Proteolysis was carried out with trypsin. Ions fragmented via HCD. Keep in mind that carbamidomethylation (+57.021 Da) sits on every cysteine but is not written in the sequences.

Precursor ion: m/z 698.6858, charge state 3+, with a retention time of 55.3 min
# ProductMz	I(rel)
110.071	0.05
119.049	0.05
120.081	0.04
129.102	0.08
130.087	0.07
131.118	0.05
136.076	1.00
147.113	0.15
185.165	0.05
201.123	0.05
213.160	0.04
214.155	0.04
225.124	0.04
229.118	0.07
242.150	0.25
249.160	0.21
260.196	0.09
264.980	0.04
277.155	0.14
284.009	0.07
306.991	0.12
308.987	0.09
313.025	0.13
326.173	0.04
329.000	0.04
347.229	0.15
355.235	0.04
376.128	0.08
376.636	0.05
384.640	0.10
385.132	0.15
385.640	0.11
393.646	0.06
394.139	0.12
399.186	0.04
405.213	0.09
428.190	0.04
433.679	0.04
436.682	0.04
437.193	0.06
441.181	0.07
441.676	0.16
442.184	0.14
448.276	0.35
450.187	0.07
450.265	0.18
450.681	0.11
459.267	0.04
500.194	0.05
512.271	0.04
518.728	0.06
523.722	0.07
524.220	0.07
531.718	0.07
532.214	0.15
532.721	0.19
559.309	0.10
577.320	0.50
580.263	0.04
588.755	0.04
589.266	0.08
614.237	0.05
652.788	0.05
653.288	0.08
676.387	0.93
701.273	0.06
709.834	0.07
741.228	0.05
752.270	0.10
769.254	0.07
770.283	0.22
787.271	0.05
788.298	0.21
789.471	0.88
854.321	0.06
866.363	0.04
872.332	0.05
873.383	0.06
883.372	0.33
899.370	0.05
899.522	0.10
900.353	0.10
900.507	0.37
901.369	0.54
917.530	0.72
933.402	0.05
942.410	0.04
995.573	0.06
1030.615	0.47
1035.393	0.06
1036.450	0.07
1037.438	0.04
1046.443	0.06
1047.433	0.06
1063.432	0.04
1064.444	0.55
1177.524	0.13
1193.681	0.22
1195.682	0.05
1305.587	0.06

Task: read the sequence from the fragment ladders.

Charge 3+ and m/z 698.6858 put the neutral mass of the precursor at 2093.036 Da.

y series from the C-terminal end, starting value H2O + H+ (19.018):
y1 147.113: +128.095 = K
y2 260.196: +113.083 = L/I
y3 347.229: +87.033 = S
y4 448.276: +101.047 = T
y5 577.320: +129.044 = E
y6 676.387: +99.067 = V
y7 789.471: +113.084 = L/I
y8 917.530: +128.059 = Q
y9 1030.615: +113.085 = L/I
y10 1193.681: +163.066 = Y
The gap from the last y ion to the whole peptide (MH+) is 900.36, which corresponds to a gap (residues unknown)

Reading from the N-terminal end, the b series starts at a proton (1.007):
b(n) 500.194: +499.187 = a gap (residues unknown)
b(n) 614.237: +114.043 = N
b(n) 701.273: +87.036 = S
b(n) 788.298: +87.025 = S
b(n) 1064.444: +276.146 = a gap that may be L/I + Y (this step gives no order)
b(n) 1177.524: +113.080 = L/I
b(n) 1305.587: +128.063 = Q

b 788.298 plus y 1193.681 differs from the neutral mass plus two protons by 113.07 = L/I

Result: <gap 499.187>NSSLYLQLVETSLK, incomplete where a mass is shown. L is written for L/I.

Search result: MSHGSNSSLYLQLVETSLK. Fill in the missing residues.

The gap of 499.187 is MSHGS, calculated 499.185.
The whole peptide comes to 2093.046 Da, against 2093.036 measured.

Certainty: firm, 99%
Matched peaks: 110.071 [imm H]; 129.102 [y1-H2O]; 130.087 [y1-NH3]; 136.076 [imm Y]; 147.113 [y1]; 185.165 [int. LV-CO]; 201.123 [int. SL]; 213.160 [int. LV]; 214.155 [int. LQ-CO]; 229.118 [int. VE]; 242.150 [int. LQ]; 249.160 [int. LY-CO]; 260.196 [y2]; 277.155 [int. LY]; 347.229 [y3]; 355.235 [int. LQL]; 405.213 [int. YLQ]; 442.184 [b9-H2O^2]; 448.276 [y4]; 450.265 [y8-H2O^2]; 459.267 [y8^2]; 500.194 [b5]; 523.722 [b10-H2O^2]; 524.220 [b10-NH3^2]; 532.721 [b10^2]; 559.309 [y5-H2O]; 577.320 [y5]; 580.263 [b11-H2O^2]; 589.266 [b11^2]; 614.237 [b6]; 653.288 [b12^2]; 676.387 [y6]; 701.273 [b7]; 709.834 [b13^2]; 770.283 [b8-H2O]; 788.298 [b8]; 789.471 [y7]; 883.372 [b9-H2O]; 899.522 [y8-H2O]; 900.507 [y8-NH3]; 917.530 [y8]; 1030.615 [y9]; 1036.450 [a10]; 1046.443 [b10-H2O]; 1047.433 [b10-NH3]; 1064.444 [b10]; 1177.524 [b11]; 1193.681 [y10]; 1305.587 [b12]